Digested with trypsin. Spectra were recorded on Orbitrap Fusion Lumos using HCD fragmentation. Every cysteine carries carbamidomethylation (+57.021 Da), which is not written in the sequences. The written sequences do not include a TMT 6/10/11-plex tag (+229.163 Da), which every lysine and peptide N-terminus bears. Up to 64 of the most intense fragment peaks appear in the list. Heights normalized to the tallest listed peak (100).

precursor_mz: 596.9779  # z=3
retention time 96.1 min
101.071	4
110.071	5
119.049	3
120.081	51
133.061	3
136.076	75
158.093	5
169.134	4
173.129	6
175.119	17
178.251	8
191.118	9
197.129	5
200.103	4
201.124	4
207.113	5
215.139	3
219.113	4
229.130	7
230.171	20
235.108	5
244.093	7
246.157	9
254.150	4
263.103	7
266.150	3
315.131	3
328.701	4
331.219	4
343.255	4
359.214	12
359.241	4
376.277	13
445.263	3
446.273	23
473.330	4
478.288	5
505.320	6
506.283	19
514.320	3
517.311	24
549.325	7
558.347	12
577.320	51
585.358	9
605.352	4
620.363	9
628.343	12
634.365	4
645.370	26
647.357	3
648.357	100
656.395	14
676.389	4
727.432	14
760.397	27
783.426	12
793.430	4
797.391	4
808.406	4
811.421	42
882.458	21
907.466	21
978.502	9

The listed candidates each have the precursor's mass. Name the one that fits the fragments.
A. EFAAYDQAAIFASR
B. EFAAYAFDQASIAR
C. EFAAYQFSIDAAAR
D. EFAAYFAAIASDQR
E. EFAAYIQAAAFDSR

B fits best. b and y ions with a match: 7 for A, 15 for B, 8 for C, 8 for D and 7 for E.

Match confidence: 99%
Fragment assignments: 648.357 (b4), 136.076 (imm Y), 120.081 (imm F), 577.320 (b3), 811.421 (b5), 760.397 (y7), 645.370 (y6), 517.311 (y5), 446.273 (y4), 882.458 (b6), 907.466 (y8), 230.171 (tag ion), 506.283 (b2), 175.119 (y1), 359.214 (b1), 628.343 (y6-NH3), 783.426 (a5), 978.502 (y9), 620.363 (a4), 191.118 (int. FA-CO), 246.157 (y2), 263.103 (int. FD), 549.325 (a3), 244.093 (int. DQ), 229.130 (y2-NH3), 173.129 (int. SI-CO), 158.093 (y1-NH3), 207.113 (int. AY-CO), 235.108 (int. AY), 478.288 (a2), 331.219 (a1), 200.103 (int. QA), 359.241 (y3), 101.071 (imm Q), 201.124 (int. SI), 219.113 (int. FA), 315.131 (int. DQA)